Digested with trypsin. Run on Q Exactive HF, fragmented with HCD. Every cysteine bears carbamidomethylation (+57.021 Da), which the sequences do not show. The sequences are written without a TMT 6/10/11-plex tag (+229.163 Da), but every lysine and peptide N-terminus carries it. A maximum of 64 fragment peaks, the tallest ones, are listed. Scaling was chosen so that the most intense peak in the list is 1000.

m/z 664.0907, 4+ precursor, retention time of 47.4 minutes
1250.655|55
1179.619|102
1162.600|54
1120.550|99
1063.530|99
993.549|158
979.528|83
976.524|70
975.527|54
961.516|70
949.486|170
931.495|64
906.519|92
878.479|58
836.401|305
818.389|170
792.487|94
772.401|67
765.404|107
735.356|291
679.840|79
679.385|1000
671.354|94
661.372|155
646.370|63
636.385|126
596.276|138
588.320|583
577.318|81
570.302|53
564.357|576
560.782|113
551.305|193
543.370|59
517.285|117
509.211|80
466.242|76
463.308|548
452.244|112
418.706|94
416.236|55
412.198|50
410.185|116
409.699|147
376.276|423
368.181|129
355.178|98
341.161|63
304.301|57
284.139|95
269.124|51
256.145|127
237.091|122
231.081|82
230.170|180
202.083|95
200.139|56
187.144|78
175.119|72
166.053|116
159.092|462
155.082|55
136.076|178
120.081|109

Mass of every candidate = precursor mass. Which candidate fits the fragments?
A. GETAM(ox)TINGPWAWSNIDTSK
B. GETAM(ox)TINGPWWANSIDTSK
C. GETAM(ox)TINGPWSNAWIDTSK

Candidate A.

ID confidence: almost certain, 99%
Fragment ions:
- 155.082: int GP
- 159.092: imm(W)
- 202.083: int SN
- 230.170: cleaved tag
- 256.145: int PW-28
- 269.124: int NGP
- 284.139: int PW
- 341.161: int GPW
- 355.178: int PWA
- 376.276: y1
- 412.198: int GPWA
- 416.236: b2
- 463.308: y2
- 517.285: b3
- 564.357: y3
- 570.302: b4-18
- 588.320: b4
- 661.372: y4-18
- 671.354: b5-64
- 679.385: y4
- 735.356: b5
- 772.401: b6-64
- 818.389: b6-18
- 836.401: b6
- 906.519: y6
- 949.486: b7
- 975.527: y7-18
- 976.524: y7-17
- 993.549: y7
- 1063.530: b8
- 1120.550: b9
- 1162.600: y8-17
- 1179.619: y8
- 1250.655: y9